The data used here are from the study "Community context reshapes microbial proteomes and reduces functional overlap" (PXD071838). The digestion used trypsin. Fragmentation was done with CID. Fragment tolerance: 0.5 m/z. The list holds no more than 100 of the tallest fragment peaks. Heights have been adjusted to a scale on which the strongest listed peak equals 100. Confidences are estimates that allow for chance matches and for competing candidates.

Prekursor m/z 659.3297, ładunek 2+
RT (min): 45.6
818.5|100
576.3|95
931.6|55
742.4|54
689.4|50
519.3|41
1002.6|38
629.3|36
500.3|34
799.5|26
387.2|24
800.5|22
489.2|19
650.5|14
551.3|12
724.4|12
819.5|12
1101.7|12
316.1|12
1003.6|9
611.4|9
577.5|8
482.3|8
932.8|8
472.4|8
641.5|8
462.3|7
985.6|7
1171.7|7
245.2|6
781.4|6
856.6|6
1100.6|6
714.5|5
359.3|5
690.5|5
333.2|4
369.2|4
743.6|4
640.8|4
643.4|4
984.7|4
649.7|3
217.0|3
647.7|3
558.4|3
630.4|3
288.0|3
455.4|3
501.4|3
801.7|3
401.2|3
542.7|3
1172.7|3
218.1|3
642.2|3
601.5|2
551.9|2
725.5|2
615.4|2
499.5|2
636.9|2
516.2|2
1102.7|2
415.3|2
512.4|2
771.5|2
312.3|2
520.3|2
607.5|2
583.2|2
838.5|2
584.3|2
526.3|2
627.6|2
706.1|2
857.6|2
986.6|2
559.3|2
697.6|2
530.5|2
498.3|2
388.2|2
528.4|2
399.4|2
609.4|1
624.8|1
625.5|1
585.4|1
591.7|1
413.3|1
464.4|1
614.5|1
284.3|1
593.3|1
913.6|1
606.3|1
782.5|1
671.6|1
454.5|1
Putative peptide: TDVAIELGGEDAK
Certainty: 99%
Could also be: none in contention
PTMs: none
Calculated monoisotopic mass: 1316.6460 Da
Matched intensity: 82%
Bonds covered: 11 of 12
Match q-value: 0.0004
Precursor neutral mass: 1316.645 Da
Residues whose order the peaks leave open: T1-D2
Ion assignments: 217.0 -> b2; 316.1 -> b3; 333.2 -> y3; 359.3 -> a4; 369.2 -> b4-18; 387.2 -> b4; 388.2 -> b4 13C; 462.3 -> y4; 472.4 -> a5; 482.3 -> b5-18; 500.3 -> b5; 501.4 -> b5 13C; 519.3 -> y5; 520.3 -> y5 13C; 551.3 -> y11^2+; 558.4 -> y6-18; 576.3 -> y6; 577.5 -> y6 13C; 611.4 -> b6-18; 629.3 -> b6; 630.4 -> b6 13C; 650.5 -> p-18^2+; 689.4 -> y7; 690.5 -> y7 13C; 714.5 -> a7; 724.4 -> b7-18; 725.5 -> b7-18 13C; 742.4 -> b7; 743.6 -> b7 13C; 771.5 -> a8; 781.4 -> b8-18; 782.5 -> b8-18 13C; 799.5 -> b8; 818.5 -> y8; 819.5 -> y8 13C; 856.6 -> b9; 857.6 -> b9 13C; 931.6 -> y9; 932.8 -> y9 13C; 1002.6 -> y10; 1003.6 -> y10 13C; 1100.6 -> b11; 1101.7 -> y11; 1102.7 -> y11 13C; 1171.7 -> b12; 1172.7 -> b12 13C